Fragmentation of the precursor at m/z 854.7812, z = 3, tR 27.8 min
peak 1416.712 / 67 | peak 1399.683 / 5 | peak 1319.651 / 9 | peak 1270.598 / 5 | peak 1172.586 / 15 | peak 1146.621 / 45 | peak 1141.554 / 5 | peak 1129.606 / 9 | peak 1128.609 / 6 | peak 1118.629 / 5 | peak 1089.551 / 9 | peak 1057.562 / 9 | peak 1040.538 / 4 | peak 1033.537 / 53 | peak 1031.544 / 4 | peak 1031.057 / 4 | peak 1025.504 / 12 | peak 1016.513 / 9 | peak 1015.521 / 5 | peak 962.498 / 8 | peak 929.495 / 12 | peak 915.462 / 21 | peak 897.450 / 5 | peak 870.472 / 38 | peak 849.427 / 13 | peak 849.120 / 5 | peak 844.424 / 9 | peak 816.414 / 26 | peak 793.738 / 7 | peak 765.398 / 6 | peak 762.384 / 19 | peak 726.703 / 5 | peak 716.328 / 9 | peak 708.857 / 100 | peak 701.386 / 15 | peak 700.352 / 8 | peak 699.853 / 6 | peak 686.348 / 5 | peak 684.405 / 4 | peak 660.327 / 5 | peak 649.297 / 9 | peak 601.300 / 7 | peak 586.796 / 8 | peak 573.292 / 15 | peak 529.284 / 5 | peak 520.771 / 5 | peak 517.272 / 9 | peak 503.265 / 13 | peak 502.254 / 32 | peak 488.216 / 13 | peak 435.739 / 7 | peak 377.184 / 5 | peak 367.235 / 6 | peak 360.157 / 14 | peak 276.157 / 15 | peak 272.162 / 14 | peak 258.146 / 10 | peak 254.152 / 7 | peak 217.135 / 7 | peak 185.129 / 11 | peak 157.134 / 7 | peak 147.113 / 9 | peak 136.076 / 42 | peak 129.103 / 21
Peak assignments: 147.113 y1 | 276.157 y2 | 502.254 y4 | 573.292 y5 | 701.386 y6 | 816.414 y7 | 929.495 y8 | 1057.562 y9 | 529.284 y9(2+) | 1172.586 y10 | 586.796 y10(2+) | 1319.651 y11 | 660.327 y11(2+) | 1416.712 y12 | 708.857 y12(2+) | 765.398 y13(2+) | 1025.504 y18(2+) | 1089.551 y19(2+) | 185.129 b2 | 272.162 b3 | 684.405 b7 | 870.472 b9 | 435.739 b9(2+) | 1033.537 b10 | 517.272 b10(2+) | 1146.621 b11 | 129.103 y1-H2O | 258.146 y2-H2O | 1040.538 y9-NH3 | 520.771 y9-NH3(2+) | 1399.683 y12-NH3 | 699.853 y12-H2O(2+) | 254.152 b3-H2O | 367.235 b4-H2O | 1015.521 b10-H2O | 1016.513 b10-NH3 | 1128.609 b11-H2O | 157.134 a2 | 1118.629 a11 | 360.157 internal PFD | 488.216 internal PFDQ | 601.300 internal PFDQI | 716.328 internal PFDQID | 136.076 imm Y | 700.352 y12-H2O(2+) M+1
Best candidate: LASLKGNGEYIPFDQIDKAPEEK, confident
Modified residues: none | Mass error: +8.0 ppm | Share of listed intensity explained: 82% | Cleavages seen: 18 of 22 | Protein: Elongation factor Tu (tuf, A0A4P6HN18) | Position in protein: 35-57

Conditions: The sample: material: cells; genotype: wild type; treatment: electron donor: methanol; dose: 20 mM; medium: sulfate basal medium with cobalt and vitamin B12; time: mid-exponential phase. Enzyme used for proteolysis: trypsin. Fragmentation by HCD; spectra measured on Orbitrap Exploris 480.